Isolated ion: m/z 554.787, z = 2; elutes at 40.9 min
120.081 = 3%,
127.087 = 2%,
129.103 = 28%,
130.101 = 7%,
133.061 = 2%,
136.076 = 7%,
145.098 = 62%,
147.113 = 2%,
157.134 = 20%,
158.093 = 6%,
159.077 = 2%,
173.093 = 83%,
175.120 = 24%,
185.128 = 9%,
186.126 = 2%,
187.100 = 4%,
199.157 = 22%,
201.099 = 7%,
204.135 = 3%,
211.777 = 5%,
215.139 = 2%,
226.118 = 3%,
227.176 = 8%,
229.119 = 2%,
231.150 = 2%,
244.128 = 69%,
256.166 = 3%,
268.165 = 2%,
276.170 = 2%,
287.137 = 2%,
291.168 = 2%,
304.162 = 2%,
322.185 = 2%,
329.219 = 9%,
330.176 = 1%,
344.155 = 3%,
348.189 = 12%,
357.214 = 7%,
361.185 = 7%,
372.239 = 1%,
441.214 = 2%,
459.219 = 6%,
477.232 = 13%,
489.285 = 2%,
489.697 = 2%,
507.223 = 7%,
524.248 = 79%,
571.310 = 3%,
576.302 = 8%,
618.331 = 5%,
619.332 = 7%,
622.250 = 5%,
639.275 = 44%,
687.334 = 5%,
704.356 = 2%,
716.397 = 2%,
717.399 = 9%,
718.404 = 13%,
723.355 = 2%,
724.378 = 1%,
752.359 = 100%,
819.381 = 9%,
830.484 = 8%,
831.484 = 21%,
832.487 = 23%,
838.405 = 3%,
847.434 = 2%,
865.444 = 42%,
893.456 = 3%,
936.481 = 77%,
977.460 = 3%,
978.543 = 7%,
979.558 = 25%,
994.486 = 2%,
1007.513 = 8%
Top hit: TAAILDYGER (99%)
Modifications: none | Molecular formula: C48H77N13O17 | Backbone bonds with an ion: 9 of 9 | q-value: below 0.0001 | Protein's organism: Brucella abortus | Observed mass: 1107.559 Da
Matched peaks:
ion	m/z
y6	752.36
b2	173.09
y4	524.25
y8	936.48
b3	244.13
a2	145.10
y5	639.28
y7	865.44
y1	175.12
internal-AI-CO	157.13
internal-AI	185.13
a4	329.22
internal-IL	227.18
y9	1007.51
b4	357.21
y4-NH3	507.22
imm Y	136.08
y3	361.19
y1-NH3	158.09
y5-NH3	622.25
internal-AAI	256.17
b3-H2O	226.12
y3-NH3	344.16
internal-LD	229.12
y2	304.16
y2-NH3	287.14
y7-H2O	847.43

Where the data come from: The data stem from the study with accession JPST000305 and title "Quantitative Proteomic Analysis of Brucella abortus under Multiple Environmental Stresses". The sample comes from Brucella abortus. Recorded for this sample: strain: 104-M; material: cells. Protein cleavage by trypsin. What were the spectra measured on? Q Exactive.